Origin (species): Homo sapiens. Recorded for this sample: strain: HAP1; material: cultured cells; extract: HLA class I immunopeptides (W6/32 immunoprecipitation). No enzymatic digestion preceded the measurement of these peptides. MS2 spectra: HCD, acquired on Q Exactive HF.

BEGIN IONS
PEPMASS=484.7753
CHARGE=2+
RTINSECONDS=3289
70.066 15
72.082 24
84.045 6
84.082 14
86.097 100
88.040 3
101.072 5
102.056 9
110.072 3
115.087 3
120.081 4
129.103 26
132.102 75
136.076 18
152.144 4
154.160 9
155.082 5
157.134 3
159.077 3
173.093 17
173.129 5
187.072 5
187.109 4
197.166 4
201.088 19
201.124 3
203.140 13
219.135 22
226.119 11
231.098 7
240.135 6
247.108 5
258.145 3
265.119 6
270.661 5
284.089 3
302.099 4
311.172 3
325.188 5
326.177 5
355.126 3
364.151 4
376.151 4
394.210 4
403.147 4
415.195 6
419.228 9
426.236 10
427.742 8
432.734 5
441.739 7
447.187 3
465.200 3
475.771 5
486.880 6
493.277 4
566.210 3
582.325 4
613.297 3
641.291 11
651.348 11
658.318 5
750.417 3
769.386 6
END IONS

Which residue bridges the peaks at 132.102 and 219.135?
The separation is 87.033, consistent with serine (S) at residue mass 87.032.

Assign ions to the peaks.
132.102 y1 +L; 219.135 y2 +S; 258.145 b2 +KE; 426.236 b4 +PA; 651.348 b6 +PQ; 326.177 b6++; 750.417 b7 +V; 419.228 b8++ +S; 201.124 y2-H2O; 240.135 b2-H2O; 475.771 precursor-H2O++; 187.109 VS internal; 226.119 PQ internal; 325.188 PQV internal; 394.210 PAPQ internal; 493.277 PAPQV internal; 70.066 immonium P; 72.082 immonium V; 84.045 immonium E-H2O; 84.082 immonium K-NH3; 86.097 immonium L/I; 101.072 immonium Q; 102.056 immonium E

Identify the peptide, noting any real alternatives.
1. KEPAPQVSL (confident, 99%)

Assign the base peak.
The identity of the m/z 86.097 peak is immonium L/I: the immonium ion of leucine or isoleucine.